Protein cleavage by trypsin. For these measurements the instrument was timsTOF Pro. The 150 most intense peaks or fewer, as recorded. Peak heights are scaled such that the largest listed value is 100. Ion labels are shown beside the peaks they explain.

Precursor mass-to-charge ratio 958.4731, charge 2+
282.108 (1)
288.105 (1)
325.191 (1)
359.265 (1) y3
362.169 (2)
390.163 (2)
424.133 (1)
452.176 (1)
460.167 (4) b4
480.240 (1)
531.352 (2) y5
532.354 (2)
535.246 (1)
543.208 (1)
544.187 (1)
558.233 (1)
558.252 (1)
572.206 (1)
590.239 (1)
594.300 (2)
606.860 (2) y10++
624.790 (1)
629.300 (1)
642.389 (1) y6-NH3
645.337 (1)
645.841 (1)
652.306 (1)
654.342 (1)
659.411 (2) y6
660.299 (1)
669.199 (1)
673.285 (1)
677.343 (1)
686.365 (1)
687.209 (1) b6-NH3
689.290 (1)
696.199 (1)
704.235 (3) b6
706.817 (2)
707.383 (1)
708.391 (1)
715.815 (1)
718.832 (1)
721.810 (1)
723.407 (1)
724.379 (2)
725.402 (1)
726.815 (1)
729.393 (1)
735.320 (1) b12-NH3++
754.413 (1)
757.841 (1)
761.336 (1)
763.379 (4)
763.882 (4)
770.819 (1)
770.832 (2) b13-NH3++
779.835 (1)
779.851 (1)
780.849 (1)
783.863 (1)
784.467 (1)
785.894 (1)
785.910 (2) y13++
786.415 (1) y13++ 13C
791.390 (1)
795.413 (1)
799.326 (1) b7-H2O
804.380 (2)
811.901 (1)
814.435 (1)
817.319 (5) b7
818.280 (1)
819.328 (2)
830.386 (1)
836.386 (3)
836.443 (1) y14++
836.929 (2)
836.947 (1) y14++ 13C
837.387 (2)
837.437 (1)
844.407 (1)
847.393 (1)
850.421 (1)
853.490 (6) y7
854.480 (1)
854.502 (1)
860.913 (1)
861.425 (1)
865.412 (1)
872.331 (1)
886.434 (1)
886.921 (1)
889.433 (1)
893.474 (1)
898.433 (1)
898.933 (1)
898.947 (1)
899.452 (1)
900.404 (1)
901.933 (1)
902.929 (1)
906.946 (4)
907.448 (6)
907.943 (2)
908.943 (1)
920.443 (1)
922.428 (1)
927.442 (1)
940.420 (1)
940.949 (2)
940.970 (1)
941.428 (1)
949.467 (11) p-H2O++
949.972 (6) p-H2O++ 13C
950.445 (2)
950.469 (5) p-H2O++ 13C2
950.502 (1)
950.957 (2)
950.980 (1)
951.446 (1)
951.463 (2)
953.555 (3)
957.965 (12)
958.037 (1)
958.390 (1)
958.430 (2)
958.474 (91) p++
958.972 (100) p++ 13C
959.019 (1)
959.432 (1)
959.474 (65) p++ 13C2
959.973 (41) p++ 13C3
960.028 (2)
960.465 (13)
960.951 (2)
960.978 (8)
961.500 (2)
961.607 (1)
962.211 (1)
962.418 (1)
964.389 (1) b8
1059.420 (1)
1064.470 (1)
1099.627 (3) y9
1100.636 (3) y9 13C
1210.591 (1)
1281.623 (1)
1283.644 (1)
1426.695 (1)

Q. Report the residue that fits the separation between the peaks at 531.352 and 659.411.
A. The gap equals 128.059 and corresponds to glutamine (Q), which has a residue mass of 128.059.

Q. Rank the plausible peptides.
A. EDTNEDIFVH[Carbamidomethyl]QTAIVK
P(correct): 90%

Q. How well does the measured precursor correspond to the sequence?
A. The theoretical value, m/z 958.4734, yields a relative error of -0.4 ppm.

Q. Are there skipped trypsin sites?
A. No.